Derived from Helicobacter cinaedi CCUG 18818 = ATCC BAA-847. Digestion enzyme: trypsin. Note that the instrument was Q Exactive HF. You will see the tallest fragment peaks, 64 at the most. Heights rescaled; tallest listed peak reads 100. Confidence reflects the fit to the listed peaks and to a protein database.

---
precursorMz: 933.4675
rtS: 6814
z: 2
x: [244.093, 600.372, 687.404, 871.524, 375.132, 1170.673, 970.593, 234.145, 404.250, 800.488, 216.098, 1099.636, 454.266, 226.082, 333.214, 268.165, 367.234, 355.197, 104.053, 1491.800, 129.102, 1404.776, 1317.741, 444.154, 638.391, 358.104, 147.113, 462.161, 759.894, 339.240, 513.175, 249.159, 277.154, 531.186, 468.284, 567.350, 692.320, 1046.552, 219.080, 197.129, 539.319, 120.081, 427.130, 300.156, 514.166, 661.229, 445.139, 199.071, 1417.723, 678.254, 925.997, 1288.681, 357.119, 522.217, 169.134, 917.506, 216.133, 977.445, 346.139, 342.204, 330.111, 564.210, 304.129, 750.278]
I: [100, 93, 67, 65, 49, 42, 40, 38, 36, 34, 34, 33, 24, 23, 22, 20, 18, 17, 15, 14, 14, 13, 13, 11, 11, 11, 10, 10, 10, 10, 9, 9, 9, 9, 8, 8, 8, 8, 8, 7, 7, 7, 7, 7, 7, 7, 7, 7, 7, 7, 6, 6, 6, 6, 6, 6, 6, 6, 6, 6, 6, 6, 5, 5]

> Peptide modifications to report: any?
No, nothing to report.

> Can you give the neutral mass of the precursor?
In daltons, 1864.920, from (m/z − 1.00728) × 2.

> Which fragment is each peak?
* 147.113 = y1+
* 234.145 = y2+
* 333.214 = y3+
* 404.250 = y4+
* 600.372 = y6+
* 687.404 = y7+
* 800.488 = y8+
* 871.524 = y9+
* 970.593 = y10+
* 1099.636 = y11+
* 1170.673 = y12+
* 1317.741 = y13+
* 1404.776 = y14+
* 1491.800 = y15+
* 244.093 = b2+
* 375.132 = b3+
* 462.161 = b4+
* 129.102 = y1-H2O+
* 216.133 = y2-H2O+
* 226.082 = b2-H2O+
* 357.119 = b3-H2O+
* 358.104 = b3-NH3+
* 444.154 = b4-H2O+
* 445.139 = b4-NH3+
* 531.186 = b5-H2O+
* 678.254 = b6-H2O+
* 750.278 = b7-NH3+
* 216.098 = a2+
* 169.134 = internal PV-CO
* 197.129 = internal PV
* 219.080 = internal MS
* 268.165 = internal PVA
* 300.156 = internal AEV
* 355.197 = internal SPVA
* 367.234 = internal PVAV
* 454.266 = internal PVAVS
* 104.053 = imm M
* 120.081 = imm F

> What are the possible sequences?
NEMSSFAEVALSPVAVSK 0.99

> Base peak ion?
The peak at m/z 244.093 comes from b2+, that is, the first 2 residues (NE), charge 1+.

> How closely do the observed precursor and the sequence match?
Calculation gives m/z 933.4693, hence an error of -1.9 ppm.

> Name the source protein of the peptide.
Cytochrome bd quinol oxidase subunit I (cydA, A0AAI8QF76), residues 171 to 188.